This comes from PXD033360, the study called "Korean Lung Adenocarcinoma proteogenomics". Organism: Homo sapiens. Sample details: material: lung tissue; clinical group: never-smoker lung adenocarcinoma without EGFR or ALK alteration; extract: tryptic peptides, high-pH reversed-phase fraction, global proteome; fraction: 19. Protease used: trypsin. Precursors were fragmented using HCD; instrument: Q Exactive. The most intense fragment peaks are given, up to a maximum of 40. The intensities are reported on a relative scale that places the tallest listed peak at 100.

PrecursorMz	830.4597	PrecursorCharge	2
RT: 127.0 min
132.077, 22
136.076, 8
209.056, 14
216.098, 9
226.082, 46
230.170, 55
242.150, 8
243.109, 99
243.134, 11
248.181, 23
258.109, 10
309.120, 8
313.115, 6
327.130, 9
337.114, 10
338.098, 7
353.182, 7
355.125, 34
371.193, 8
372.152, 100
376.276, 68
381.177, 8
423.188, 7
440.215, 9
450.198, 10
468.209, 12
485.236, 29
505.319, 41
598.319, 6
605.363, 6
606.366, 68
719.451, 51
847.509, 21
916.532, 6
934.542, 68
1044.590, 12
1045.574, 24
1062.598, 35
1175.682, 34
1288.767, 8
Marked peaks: 216.098 QS internal | 226.082 b2-NH3 | 230.170 tag ion | 242.150 LQ internal | 243.109 b2 | 243.134 EL internal | 258.109 QE internal | 353.182 QEL-H2O internal | 355.125 b3-NH3 | 371.193 QEL internal | 372.152 b3 | 376.276 y1 | 468.209 b4-NH3 | 485.236 b4 | 505.319 y2 | 598.319 b5 | 606.366 y3 | 719.451 y4 | 847.509 y5 | 916.532 y6-H2O | 934.542 y6 | 1044.590 y7-H2O | 1045.574 y7-NH3 | 1062.598 y7 | 1175.682 y8 | 1288.767 y9
Candidates: {"NQELLQSQLTEK(+229.16)": "near certain"}
Modifications: a TMT 6/10/11-plex tag on K12
Elemental formula: C68[13C]4H123N18[15N]O25
Precursor mass error: +0.4 ppm
Bond coverage: 10 of 11
From protein: General vesicular transport factor p115 (USO1, O60763)
Species: Homo sapiens
Observed mass: 1658.905 Da
Order not fixed by the main ion series: N1-Q2